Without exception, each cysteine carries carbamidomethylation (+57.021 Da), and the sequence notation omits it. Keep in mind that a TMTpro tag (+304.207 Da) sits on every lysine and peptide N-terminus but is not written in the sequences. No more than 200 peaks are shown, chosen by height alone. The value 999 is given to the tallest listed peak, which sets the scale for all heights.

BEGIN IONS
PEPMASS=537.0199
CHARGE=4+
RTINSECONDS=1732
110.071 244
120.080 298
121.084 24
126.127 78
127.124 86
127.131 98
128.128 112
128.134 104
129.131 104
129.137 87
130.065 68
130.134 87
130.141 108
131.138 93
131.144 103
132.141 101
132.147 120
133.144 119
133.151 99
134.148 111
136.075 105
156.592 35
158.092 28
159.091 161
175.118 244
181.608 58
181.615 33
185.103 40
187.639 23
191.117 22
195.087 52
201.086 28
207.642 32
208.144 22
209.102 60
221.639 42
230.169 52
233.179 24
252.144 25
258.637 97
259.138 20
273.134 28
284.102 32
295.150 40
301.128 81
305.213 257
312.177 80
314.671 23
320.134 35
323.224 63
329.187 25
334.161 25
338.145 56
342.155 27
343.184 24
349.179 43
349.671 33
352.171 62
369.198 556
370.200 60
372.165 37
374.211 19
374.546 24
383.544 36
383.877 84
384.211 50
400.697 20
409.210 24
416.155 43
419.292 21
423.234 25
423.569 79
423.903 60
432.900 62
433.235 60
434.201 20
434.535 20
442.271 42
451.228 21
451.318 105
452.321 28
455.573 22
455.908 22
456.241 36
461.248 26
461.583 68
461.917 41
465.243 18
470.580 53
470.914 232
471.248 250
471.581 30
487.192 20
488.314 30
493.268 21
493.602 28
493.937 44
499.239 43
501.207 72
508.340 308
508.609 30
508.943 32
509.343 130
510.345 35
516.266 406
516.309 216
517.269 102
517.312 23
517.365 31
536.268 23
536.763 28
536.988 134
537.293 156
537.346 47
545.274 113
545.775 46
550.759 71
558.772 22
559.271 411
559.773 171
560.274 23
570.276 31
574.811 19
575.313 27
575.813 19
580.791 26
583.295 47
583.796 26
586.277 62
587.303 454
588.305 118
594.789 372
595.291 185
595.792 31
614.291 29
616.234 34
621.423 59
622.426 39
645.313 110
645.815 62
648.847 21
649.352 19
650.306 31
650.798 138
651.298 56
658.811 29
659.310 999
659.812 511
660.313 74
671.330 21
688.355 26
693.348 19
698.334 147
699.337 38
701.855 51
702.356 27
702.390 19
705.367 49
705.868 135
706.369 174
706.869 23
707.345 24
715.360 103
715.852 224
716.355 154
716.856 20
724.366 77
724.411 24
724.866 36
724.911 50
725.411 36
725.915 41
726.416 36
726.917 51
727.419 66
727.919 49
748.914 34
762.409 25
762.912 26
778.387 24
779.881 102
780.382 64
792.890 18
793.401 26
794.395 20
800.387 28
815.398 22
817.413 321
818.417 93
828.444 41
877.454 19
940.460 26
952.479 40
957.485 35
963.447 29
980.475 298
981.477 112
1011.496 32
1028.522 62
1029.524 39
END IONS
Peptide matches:
1. PNWDYHAEIQAFGHR | firm, 99%
PTMs: only the fixed ones
Chemical formula: C92[13C]7H138N26[15N]2O26
Calculated mass: 2144.0513 Da
Precursor mass error: -0.4 ppm
Backbone bonds with an ion: 13 of 14
Precursor neutral mass: 2144.050 Da
Peaks accounted for: 110.07 imm(H), 120.08 imm(F), 121.08 imm(F) 13C, 126.13 reporter, 127.12 reporter, 127.13 reporter, 128.13 reporter, 128.13 reporter, 129.13 reporter, 129.14 reporter, 130.13 reporter, 130.14 reporter, 131.14 reporter, 131.14 reporter, 132.14 reporter, 132.15 reporter, 133.14 reporter, 133.15 reporter, 134.15 reporter, 136.08 imm(Y), 156.59 y2^2, 158.09 y1-NH3, 159.09 imm(W), 175.12 y1, 185.10 y3^2, 195.09 internal GH, 201.09 internal AE, 209.10 internal HA, 258.64 y4^2, 259.14 y4^2 13C, 273.13 internal NW-CO, 295.15 y2-NH3, 301.13 internal NW, 305.21 cleaved tag, 312.18 y2, 320.13 internal HAE-H2O, 338.15 internal HAE, 342.16 internal FGH, 349.67 y6-NH3^2, 352.17 y3-NH3, 369.20 y3, 370.20 y3 13C, 372.17 internal YHA, 416.16 internal NWD, 451.23 internal HAEI, 487.19 internal DYHA, 488.31 a2, 499.24 y4-NH3, 501.21 internal YHAE, 516.27 y4, 516.31 b2, 517.27 y4 13C, 517.31 b2 13C, 550.76 b6-NH3^2, 559.27 b6^2, 559.77 b6^2 13C, 560.27 b6^2 13C2, 570.28 y5-NH3, 583.30 y10^2, 583.80 y10^2 13C, 586.28 b7-NH3^2, 587.30 y5, 588.31 y5 13C, 594.79 b7^2, 595.29 b7^2 13C, 595.79 b7^2 13C2, 650.31 b8-H2O^2, 650.80 b8-NH3^2, 651.30 b8-NH3^2 13C, 659.31 b8^2, 659.81 b8^2 13C, 660.31 b8^2 13C2, 698.33 y6-NH3, 699.34 y6-NH3 13C, 702.39 b3, 707.35 b9-NH3^2, 715.36 y6, 715.85 b9^2, 716.36 b9^2 13C, 716.86 b9^2 13C2, 779.88 b10^2, 780.38 b10^2 13C, 800.39 b4-NH3, 815.40 b11^2, 817.41 b4, 818.42 b4 13C, 828.44 y7, 940.46 y8-NH3, 952.48 a5, 957.49 y8, 963.45 b5-NH3, 980.48 b5, 981.48 b5 13C, 1011.50 y9-NH3, 1028.52 y9, 1029.52 y9 13C

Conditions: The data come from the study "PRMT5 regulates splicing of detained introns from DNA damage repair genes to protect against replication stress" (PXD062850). The sample was prepared from Homo sapiens. The protein sample was treated with trypsin for digestion. Spectra were acquired by HCD fragmentation; the instrument was Orbitrap Eclipse.